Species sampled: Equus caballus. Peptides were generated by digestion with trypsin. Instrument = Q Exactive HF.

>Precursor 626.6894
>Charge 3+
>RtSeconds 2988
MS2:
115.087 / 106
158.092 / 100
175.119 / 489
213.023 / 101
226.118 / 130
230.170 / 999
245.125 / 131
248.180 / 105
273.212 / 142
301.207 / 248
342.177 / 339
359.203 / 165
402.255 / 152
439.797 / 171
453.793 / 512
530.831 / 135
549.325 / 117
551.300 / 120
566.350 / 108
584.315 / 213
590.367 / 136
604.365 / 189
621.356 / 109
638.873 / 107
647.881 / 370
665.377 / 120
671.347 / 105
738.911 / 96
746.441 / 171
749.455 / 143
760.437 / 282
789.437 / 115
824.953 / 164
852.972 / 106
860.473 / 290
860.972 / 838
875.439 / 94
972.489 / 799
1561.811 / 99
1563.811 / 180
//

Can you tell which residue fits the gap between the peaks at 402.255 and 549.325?
It works out to 147.070, which fits phenylalanine (F) (residue mass 147.068).

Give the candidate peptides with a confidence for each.
[+229.1629]-ATFK[+229.1629]PGFSPQPSR (very high, 99%)

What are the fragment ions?
175.119,y1
359.203,y3
584.315,y5
671.347,y6
875.439,y8
972.489,y9
665.377,y10^2
738.911,y11^2
789.437,y12^2
301.207,b1
402.255,b2
549.325,b3
453.793,b4^2
530.831,b6^2
604.365,b7^2
647.881,b8^2
760.437,b10^2
158.092,y1-NH3
245.125,y2-NH3
342.177,y3-NH3
638.873,b8-H2O^2
273.212,a1
226.118,PQ internal
230.170,tag ion

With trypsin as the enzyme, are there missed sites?
Missed sites: 0.

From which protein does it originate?
Protein phosphatase 1 regulatory subunit 3A (PPP1R3A, A0A5F5Q4B8), residues 33 to 45.

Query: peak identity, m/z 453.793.
The ion at m/z 453.793 is b4^2, corresponding to the first 4 residues (ATFK), charge 2+.